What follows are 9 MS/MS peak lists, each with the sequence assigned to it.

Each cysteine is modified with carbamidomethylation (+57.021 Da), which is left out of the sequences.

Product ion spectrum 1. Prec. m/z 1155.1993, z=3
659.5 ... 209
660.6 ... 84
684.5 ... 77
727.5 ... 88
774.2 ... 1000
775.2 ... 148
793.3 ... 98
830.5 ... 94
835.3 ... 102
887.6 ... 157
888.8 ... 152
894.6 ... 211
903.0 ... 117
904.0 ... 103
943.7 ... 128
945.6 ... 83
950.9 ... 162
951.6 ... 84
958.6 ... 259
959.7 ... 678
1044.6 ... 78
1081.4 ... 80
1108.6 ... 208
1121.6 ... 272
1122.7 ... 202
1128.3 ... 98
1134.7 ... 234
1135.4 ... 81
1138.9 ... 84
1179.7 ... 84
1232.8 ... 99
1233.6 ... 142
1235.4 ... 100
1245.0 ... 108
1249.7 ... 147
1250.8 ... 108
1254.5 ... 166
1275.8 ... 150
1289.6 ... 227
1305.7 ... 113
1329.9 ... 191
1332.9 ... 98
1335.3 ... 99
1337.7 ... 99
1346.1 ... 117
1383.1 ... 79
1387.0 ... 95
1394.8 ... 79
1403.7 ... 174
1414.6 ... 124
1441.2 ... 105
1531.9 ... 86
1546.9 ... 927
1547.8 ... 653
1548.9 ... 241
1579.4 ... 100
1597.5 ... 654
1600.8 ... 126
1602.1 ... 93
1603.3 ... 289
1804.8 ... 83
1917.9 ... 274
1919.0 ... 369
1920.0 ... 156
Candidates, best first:
* MQGYNVLHPMGWDAFGLPAEQYALDTGNDPR, 90%
Modified residues: none
Theoretical neutral mass: 3462.5761 Da
Bond coverage: 10 of 30
Neutral mass: 3462.576 Da
Peak labels: 659.5 (y6); 887.6 (y8); 958.6 (y9); 1121.6 (y10); 1249.7 (y11); 1546.9 (y14); 774.2 (y14^2); 830.5 (y15^2); 1329.9 (y24^2); 943.7 (b8); 1600.8 (b14); 903.0 (b16^2); 1917.9 (b17); 959.7 (b17^2); 660.6 (y6 M+1); 1122.7 (y10 M+1); 1250.8 (y11 M+1); 1547.8 (y14 M+1); 1919.0 (b17 M+1)

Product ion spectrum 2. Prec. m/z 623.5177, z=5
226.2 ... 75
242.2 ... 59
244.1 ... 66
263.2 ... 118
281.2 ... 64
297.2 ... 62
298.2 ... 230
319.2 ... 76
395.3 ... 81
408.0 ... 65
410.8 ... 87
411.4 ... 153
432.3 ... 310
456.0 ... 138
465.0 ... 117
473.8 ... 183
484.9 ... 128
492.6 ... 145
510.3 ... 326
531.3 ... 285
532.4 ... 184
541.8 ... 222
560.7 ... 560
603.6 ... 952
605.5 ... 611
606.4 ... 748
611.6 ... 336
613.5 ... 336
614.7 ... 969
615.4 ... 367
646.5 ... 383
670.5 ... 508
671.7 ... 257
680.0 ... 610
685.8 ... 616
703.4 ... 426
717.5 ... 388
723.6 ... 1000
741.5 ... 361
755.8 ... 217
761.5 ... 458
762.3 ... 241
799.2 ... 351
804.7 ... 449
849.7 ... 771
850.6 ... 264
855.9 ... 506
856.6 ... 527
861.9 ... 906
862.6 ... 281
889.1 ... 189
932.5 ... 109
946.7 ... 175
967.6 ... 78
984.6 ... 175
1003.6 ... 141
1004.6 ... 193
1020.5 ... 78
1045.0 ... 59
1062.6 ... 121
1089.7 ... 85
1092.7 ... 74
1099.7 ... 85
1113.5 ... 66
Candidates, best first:
* KAVEQEENDAKKDQLLQSLNEGDVIDGK, 90%
Modified residues: none
Theoretical neutral mass: 3112.5524 Da
Bond coverage: 8 of 27
Neutral mass: 3112.552 Da
Peak labels: 319.2 (y3); 432.3 (y4); 531.3 (y5); 646.5 (y6); 703.4 (y7); 946.7 (y9); 473.8 (y9^2); 465.0 (b8^2); 984.6 (b17^2); 861.9 (b23^3); 281.2 (b3-H2O); 411.4 (b4-NH3); 685.8 (b12^2 or b18^3)

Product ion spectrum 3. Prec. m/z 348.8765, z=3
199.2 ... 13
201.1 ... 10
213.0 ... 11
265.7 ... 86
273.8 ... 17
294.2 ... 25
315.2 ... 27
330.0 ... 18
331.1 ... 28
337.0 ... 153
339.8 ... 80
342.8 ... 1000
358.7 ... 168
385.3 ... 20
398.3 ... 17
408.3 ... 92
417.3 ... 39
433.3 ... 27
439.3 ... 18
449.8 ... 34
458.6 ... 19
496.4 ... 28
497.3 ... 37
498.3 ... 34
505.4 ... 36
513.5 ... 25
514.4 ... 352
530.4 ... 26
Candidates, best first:
* QTVSVLNRK, 99%
Modified residues: none
Theoretical neutral mass: 1043.6087 Da
Bond coverage: 4 of 8
Neutral mass: 1043.608 Da
Peak labels: 417.3 (y3); 530.4 (y4); 265.7 (y4^2); 358.7 (y6^2); 408.3 (y7^2); 497.3 (b5-H2O); 342.8 (precursor-H2O^3)

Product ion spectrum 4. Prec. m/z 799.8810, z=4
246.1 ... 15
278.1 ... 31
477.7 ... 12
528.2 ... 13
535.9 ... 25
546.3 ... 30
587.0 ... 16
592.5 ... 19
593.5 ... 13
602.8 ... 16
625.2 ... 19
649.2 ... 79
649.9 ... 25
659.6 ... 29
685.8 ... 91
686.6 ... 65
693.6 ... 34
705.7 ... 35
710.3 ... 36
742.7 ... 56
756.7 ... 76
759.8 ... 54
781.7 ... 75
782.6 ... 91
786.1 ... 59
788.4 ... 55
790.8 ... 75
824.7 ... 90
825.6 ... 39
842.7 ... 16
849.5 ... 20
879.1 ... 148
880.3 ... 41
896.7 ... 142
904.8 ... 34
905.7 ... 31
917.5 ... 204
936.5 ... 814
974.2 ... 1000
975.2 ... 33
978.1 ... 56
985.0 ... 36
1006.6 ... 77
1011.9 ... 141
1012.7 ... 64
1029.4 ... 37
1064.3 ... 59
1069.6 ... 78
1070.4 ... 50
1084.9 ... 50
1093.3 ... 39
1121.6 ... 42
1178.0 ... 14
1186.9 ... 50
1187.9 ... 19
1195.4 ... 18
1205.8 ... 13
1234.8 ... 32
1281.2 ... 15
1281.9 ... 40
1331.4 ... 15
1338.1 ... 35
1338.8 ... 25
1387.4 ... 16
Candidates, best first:
* YNLGDYVWEDTNKDGIQDANEPGIKDVK, 98%
Modified residues: none
Theoretical neutral mass: 3195.4997 Da
Bond coverage: 12 of 27
Neutral mass: 3195.495 Da
Peak labels: 659.6 (y6); 756.7 (y7); 535.9 (y10^2); 742.7 (y14^2); 1029.4 (y19^2); 1186.9 (y21^2); 824.7 (y22^3); 879.1 (y23^3); 917.5 (y24^3); 936.5 (y25^3); 974.2 (y26^3); 278.1 (b2); 1006.6 (b17^2); 1064.3 (b18^2); 546.3 (b5-NH3); 1338.8 (b11-H2O)

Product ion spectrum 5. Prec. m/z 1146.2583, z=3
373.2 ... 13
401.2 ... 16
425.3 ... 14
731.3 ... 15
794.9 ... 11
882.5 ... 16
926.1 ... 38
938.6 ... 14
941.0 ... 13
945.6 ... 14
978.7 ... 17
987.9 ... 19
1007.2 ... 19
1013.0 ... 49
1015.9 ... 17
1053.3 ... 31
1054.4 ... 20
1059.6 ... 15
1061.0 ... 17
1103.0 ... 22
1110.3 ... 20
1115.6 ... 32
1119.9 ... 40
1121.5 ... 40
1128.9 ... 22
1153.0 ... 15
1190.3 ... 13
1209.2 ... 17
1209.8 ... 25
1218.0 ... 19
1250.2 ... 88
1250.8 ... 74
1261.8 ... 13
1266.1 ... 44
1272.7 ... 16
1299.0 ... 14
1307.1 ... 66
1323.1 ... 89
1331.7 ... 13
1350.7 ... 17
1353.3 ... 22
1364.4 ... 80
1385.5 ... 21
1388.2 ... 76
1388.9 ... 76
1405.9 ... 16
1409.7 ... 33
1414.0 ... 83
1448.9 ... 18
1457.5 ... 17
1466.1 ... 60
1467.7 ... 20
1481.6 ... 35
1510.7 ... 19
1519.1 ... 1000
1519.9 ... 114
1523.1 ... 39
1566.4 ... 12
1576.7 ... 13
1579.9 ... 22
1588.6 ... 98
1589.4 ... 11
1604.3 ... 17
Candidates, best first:
* ETGIPIVDIPGGHLGYIQKPEGFADVLLNMWG, 90%
Modified residues: none
Theoretical neutral mass: 3435.7537 Da
Bond coverage: 8 of 31
Neutral mass: 3435.753 Da
Peak labels: 1250.2 (y23^2); 1307.1 (y24^2); 1364.4 (y25^2); 1414.0 (y26^2); 1519.1 (y28^2); 1013.0 (y28^3); 1466.1 (b28^2); 1523.1 (b29^2); 1588.6 (b30^2)

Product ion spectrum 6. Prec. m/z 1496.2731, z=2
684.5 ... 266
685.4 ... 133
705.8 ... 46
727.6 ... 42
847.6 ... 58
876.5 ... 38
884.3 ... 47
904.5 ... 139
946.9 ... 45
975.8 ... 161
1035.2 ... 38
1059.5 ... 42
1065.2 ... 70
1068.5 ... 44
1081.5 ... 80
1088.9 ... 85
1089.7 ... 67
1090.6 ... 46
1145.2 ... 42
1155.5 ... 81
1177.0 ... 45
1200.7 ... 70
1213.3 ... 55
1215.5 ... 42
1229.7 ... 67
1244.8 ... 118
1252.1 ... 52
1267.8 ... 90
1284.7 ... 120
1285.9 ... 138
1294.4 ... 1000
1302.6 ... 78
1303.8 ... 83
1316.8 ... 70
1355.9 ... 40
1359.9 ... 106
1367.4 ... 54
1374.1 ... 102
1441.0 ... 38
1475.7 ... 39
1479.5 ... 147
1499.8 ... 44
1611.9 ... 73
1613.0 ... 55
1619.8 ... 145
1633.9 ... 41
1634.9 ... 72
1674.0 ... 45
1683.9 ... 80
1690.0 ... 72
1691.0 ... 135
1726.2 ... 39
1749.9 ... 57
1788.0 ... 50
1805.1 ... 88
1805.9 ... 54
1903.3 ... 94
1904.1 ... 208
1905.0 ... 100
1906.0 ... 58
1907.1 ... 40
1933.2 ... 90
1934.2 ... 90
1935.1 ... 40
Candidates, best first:
* EYIPSVEAGLKDAMENGVLAGYPLIDVK, 90%
Modified residues: none
Theoretical neutral mass: 2990.5311 Da
Bond coverage: 9 of 27
Neutral mass: 2990.532 Da
Peak labels: 684.5 (y6); 847.6 (y7); 904.5 (y8); 975.8 (y9); 1088.9 (y10); 1244.8 (y12); 1690.0 (y16); 1933.2 (y18); 1059.5 (b10); 1633.9 (b15); 1904.1 (b18); 1284.7 (b12-H2O); 1285.9 (b12-NH3); 1355.9 (b13-H2O); 1374.1 (b13 or b26^2); 1805.1 (y17 or b17); 685.4 (y6 M+1); 1089.7 (y10 M+1); 1905.0 (b18 M+1); 1934.2 (y18 M+1)

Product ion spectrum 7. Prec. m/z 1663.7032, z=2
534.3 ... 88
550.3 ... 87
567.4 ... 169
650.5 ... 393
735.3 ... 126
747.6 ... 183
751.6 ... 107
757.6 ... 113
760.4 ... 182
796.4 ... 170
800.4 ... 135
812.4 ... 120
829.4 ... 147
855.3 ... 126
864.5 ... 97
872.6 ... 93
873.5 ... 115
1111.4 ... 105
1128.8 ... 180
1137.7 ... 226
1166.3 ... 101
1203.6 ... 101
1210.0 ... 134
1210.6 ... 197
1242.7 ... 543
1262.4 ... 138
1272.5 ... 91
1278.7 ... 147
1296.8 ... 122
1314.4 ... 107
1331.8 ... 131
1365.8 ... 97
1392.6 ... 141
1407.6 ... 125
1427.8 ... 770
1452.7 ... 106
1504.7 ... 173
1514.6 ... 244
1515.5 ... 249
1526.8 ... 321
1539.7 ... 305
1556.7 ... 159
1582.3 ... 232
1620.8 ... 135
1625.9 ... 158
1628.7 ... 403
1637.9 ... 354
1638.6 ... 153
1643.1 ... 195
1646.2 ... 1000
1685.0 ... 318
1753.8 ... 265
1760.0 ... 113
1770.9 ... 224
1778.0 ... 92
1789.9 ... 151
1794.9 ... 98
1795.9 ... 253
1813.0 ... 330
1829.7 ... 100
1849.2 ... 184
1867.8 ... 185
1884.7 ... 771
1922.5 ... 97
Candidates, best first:
* QQNEFQDYGQGFGGQQSGQNNSYNNSSNTK, 90%
Modified residues: none
Theoretical neutral mass: 3325.3893 Da
Bond coverage: 8 of 29
Neutral mass: 3325.392 Da
Peak labels: 650.5 (y6); 1242.7 (y11); 1427.8 (y13); 1514.6 (y14); 1770.9 (y16); 1884.7 (y18); 1137.7 (y22^2); 1556.7 (b14); 1685.0 (b15); 1813.0 (b16); 1625.9 (y15-NH3); 1526.8 (y28-H2O^2); 757.6 (b6-H2O); 872.6 (b7-H2O); 873.5 (b7-NH3); 1278.7 (b11-NH3); 1539.7 (b14-NH3); 1794.9 (b16-H2O); 1795.9 (b16-NH3); 747.6 (a6 or y7-NH3); 1128.8 (y10 or y22-H2O^2); 1515.5 (y14 M+1)

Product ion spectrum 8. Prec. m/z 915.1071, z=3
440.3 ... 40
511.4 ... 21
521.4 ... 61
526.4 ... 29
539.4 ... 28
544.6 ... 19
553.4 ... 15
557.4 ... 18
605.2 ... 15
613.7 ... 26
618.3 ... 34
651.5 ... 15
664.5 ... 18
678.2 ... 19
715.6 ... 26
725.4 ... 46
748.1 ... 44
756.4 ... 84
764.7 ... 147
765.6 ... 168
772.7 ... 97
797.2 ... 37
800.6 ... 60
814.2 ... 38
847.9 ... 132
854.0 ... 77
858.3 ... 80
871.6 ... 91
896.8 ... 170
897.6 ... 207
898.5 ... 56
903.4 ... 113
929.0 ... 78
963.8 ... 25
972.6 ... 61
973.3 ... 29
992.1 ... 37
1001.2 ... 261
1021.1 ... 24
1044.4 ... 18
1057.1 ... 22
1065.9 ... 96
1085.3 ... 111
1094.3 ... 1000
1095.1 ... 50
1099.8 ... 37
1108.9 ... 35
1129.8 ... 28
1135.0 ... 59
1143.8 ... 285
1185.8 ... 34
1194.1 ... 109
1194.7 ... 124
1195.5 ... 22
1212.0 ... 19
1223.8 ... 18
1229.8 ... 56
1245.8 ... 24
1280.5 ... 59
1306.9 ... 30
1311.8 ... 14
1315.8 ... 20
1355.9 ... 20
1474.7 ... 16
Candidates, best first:
* IATATVGEGSSNQGDFHEGLNFAGVHK, 99%
Modified residues: none
Theoretical neutral mass: 2742.2998 Da
Bond coverage: 11 of 26
Neutral mass: 2742.299 Da
Peak labels: 511.4 (y5); 1355.9 (y12); 764.7 (y14^2); 929.0 (y17^2); 972.6 (y18^2); 1001.2 (y19^2); 1065.9 (y20^2); 1094.3 (y21^2); 1194.1 (y23^2); 1229.8 (y24^2); 1315.8 (y26^2); 557.4 (b6); 847.9 (y25-H2O^3); 871.6 (y26-H2O^3); 539.4 (b6-H2O); 725.4 (b8-H2O); 1085.3 (y21-H2O^2 or y21-NH3^2); 1143.8 (y22^2 or b23-H2O^2)

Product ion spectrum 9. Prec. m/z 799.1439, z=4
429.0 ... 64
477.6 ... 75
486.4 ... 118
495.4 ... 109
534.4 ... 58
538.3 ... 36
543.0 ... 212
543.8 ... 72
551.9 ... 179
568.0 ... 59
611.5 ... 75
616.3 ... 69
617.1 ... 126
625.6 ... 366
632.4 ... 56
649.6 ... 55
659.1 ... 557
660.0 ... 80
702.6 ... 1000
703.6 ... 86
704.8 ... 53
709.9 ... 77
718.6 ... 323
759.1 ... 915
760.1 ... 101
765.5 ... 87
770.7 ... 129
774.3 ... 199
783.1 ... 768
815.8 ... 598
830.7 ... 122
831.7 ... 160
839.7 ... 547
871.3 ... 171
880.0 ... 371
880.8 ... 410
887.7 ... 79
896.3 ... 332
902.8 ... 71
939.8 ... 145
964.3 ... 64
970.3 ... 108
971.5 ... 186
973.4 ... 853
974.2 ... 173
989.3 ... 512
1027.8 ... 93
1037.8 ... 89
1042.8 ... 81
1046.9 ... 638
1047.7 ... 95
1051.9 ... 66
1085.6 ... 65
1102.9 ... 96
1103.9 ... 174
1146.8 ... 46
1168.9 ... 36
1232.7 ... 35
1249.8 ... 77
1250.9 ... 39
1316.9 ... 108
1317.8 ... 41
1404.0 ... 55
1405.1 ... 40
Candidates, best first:
* NNGGGHLNHSLFWELLSPNSEEKGTVVEK with an M+1 precursor, 85%
Modified residues: none
Theoretical neutral mass: 3191.5636 Da
Bond coverage: 10 of 28
Neutral mass: 3192.546 Da (M+1 peak)
Peak labels: 632.4 (y6); 1316.9 (y12); 702.6 (y13^2); 759.1 (y14^2); 815.8 (y15^2); 880.0 (y16^2); 1046.9 (y18^2); 1102.9 (y19^2); 1146.8 (y20^2); 989.3 (y27^3); 971.5 (b10-NH3); 659.1 (y12^2 or b18^3); 970.3 (y26^3 or b10-H2O); 973.4 (y17^2 or b27^3); 1317.8 (y12 M+1)

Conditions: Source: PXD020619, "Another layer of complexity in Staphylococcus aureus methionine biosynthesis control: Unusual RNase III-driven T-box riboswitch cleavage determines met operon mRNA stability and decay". Organism of origin: Staphylococcus aureus subsp. aureus str. Newman. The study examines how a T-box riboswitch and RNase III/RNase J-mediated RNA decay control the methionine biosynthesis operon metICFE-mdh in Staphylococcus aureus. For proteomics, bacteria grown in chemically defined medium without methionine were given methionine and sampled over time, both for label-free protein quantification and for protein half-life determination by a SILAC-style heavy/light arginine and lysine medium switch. Proteins were digested with trypsin. Fragment m/z values are accurate only to about 0.5.